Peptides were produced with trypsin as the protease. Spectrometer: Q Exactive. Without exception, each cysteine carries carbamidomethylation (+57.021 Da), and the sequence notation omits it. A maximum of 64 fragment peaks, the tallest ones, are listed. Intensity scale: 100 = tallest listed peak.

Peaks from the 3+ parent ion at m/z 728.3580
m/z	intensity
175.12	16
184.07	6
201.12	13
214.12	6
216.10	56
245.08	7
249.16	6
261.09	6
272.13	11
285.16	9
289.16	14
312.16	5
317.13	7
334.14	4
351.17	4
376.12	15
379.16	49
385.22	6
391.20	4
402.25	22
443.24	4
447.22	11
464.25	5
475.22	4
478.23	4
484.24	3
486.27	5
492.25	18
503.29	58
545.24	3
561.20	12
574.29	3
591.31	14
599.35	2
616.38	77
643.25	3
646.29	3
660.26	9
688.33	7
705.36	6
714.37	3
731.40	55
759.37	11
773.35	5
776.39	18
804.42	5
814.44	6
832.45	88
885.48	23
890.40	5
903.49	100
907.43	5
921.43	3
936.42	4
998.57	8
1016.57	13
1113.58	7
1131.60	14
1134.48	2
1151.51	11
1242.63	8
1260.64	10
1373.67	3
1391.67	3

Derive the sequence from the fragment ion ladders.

Neutral mass 2182.052 Da (precursor m/z 728.3580, 3+).

From a start of water plus a proton (19.018), the y ions read from the C-terminal end:
y1 175.12: +156.10 = R
y2 289.16: +114.04 = N
y3 402.25: +113.09 = L/I
y4 503.29: +101.04 = T
y5 616.38: +113.09 = L/I
y6 731.40: +115.02 = D
y7 832.45: +101.05 = T
y8 903.49: +71.04 = A
y9 1016.57: +113.08 = L/I
y10 1131.60: +115.03 = D
y11 1260.64: +129.04 = E
From the end of the y ladder to the whole peptide (MH+): 922.42 = a stretch that the mass alone does not identify

We read the b series from the N-terminus, starting from a proton (1.007):
b2 216.10: +215.09 = perhaps N + T, or Q + S (order unknown)
b3 379.16: +163.06 = Y
b4 492.25: +113.09 = L/I
b5 591.31: +99.06 = V
b6 705.36: +114.05 = N
b7 776.39: +71.03 = A

b 776.39 plus y 1260.64 differs from the neutral mass plus two protons by 147.04 = M(+15.99)

Partial sequence: [gap 215.09]YLVNAM[Oxidation]EDLATDLTLNR. L is written for L/I.

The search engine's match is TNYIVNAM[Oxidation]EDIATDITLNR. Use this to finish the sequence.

TN weighs 215.091, for the gap of 215.09.
Its calculated mass is 2182.058 Da, and the precursor gives 2182.052.

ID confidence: 99%
Interpreted peaks: y1 (175.12) | y2 (289.16) | y3 (402.25) | y4 (503.29) | y5 (616.38) | y6 (731.40) | y7 (832.45) | y8 (903.49) | y9 (1016.57) | y10 (1131.60) | y11 (1260.64) | b2 (216.10) | b3 (379.16) | b4 (492.25) | b5 (591.31) | b6 (705.36) | b7 (776.39) | y2-NH3 (272.13) | y3-NH3 (385.22) | y4-NH3 (486.27) | y5-NH3 (599.35) | y6-NH3 (714.37) | y7-H2O (814.44) | y8-H2O (885.48) | y8-H2O^2+ (443.24) | y9-H2O (998.57) | y10-H2O (1113.58) | y11-H2O (1242.63) | b4-NH3 (475.22) | b5-NH3 (574.29) | b6-NH3 (688.33) | b7-NH3 (759.37) | a3 (351.17) | a4 (464.25) | VN internal (214.12) | ED internal (245.08) | VNA internal (285.16) | NYI internal (391.20)